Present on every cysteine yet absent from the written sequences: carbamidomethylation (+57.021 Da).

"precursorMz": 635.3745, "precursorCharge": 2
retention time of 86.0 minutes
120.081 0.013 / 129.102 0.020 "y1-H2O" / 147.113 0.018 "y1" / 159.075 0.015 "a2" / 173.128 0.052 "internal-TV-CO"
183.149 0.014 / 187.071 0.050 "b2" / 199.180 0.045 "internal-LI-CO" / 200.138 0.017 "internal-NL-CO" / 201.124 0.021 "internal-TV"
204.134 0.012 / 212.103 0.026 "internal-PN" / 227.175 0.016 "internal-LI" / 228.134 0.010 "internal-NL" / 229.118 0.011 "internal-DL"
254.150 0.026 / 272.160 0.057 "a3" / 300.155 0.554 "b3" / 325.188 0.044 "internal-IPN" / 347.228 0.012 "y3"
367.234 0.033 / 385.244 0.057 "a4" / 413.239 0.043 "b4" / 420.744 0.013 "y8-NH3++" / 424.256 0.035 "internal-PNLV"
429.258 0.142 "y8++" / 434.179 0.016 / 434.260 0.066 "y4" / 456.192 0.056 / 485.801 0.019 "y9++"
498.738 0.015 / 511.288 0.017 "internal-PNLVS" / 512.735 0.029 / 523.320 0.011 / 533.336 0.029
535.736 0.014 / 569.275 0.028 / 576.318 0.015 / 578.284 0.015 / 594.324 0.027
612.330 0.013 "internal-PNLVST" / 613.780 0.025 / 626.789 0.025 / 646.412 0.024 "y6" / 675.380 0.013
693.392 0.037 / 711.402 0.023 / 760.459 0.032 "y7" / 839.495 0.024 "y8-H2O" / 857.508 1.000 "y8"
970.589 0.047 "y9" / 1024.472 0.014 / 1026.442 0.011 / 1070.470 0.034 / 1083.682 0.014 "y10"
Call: ADLIPNLVSTVK (99%)
Elemental formula: C57H100N14O18; Theoretical neutral mass: 1268.7340 Da; Matched intensity: 82%; Bonds covered: 8 of 11; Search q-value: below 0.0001

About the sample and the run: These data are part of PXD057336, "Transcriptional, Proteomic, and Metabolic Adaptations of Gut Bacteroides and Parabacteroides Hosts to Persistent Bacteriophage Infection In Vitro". Digested with trypsin. The instrument was Orbitrap Exploris 480, and the fragmentation method was HCD.